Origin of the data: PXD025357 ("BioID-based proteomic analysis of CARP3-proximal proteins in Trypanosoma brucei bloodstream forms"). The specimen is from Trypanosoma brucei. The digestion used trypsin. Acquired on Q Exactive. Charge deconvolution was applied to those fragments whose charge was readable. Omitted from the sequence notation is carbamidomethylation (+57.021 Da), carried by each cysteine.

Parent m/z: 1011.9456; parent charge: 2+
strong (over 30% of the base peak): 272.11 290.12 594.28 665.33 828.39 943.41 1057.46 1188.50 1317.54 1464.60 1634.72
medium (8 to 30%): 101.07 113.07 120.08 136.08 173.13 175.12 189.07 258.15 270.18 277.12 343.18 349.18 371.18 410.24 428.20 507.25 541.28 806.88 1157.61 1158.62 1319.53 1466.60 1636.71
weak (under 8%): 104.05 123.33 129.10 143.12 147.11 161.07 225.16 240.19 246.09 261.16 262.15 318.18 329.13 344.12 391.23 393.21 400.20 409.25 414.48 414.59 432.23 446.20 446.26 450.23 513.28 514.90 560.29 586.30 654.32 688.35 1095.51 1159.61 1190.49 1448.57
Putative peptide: GMTVGLFEMNDYASGTSSR
Confidence: firm, 99%
Mods: none | Molecular formula: C84H131N23O31S2 | Theoretical neutral mass: 2021.8823 Da | Backbone bonds with an ion: 17 of 18
Ions assigned:
m/z 104.05: Imm-M
m/z 120.08: Imm-F
m/z 136.08: Imm-Y
m/z 161.07: a2
m/z 175.12: y1
m/z 189.07: b2
m/z 246.09: int. MN
m/z 258.15: int. TVG
m/z 261.16: int. LF
m/z 262.15: y2
m/z 270.18: int. VGL
m/z 272.11: b3-18
m/z 277.12: int. FE
m/z 290.12: b3
m/z 318.18: int. GLF
m/z 349.18: y3
m/z 371.18: b4-18
m/z 428.20: b5-18
m/z 446.20: b5
m/z 450.23: y4
m/z 507.25: y5
m/z 541.28: b6-18
m/z 594.28: y6
m/z 665.33: y7
m/z 688.35: b7-18
m/z 828.39: y8
m/z 943.41: y9
m/z 1057.46: y10
m/z 1188.50: y11
m/z 1317.54: y12
m/z 1464.60: y13
m/z 1634.72: y15